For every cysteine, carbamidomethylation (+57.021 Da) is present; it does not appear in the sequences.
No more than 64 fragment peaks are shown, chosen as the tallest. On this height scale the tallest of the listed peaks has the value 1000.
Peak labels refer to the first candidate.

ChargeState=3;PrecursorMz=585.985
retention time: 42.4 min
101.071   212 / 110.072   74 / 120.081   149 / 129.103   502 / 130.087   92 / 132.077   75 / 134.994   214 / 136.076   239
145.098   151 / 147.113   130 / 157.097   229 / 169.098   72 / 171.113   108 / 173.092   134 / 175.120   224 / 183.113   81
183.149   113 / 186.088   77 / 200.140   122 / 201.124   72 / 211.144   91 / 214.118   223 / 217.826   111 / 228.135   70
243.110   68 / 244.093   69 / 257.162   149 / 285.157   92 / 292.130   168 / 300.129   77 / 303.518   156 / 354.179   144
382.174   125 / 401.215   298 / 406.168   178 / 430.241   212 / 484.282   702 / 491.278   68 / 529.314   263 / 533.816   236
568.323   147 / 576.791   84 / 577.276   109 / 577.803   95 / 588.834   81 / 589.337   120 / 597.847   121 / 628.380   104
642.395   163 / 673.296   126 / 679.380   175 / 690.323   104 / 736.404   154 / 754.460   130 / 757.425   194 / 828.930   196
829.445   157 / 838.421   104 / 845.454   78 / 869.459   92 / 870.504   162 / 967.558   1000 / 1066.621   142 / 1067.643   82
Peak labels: y8 = 967.558; y8(2+) = 484.282; a2 = 129.103; y3 = 401.215; y4 = 529.314; imm Y = 136.076; y9(2+) = 533.816; b2 = 157.097; y1 = 175.120; b3 = 214.118; imm Q = 101.071; y15(2+) = 828.930; y6 = 757.425; y11(2+) = 679.380; YQ internal = 292.130; y7 = 870.504; y12(2+) = 736.404; a4 = 257.162; y9 = 1066.621; b7-NH3 = 673.296; b5-NH3 = 382.174; QV-CO internal = 200.140; y10(2+) = 597.847; y10-NH3(2+) = 589.337; PI-CO internal = 183.149; y5 = 628.380; b7 = 690.323; b4 = 285.157; PI internal = 211.144; y10-H2O(2+) = 588.834; AN internal = 186.088; GGAN internal = 300.129; QV internal = 228.135; GAN internal = 243.110
Proposed sequence: VGGANYQVPIEVKPER (high)
Mods: none; Bond coverage: 14 of 15

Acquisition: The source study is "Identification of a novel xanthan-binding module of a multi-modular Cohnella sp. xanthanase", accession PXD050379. The origin of the sample is Cohnella sp. Sample details: strain: 56 VKM B-36720; genome: JAZDQE000000000; material: culture supernatant (secretome); extract: in-gel tryptic digest. The proteins underwent trypsin digestion. The instrument was Q Exactive HF, and the fragmentation method was HCD.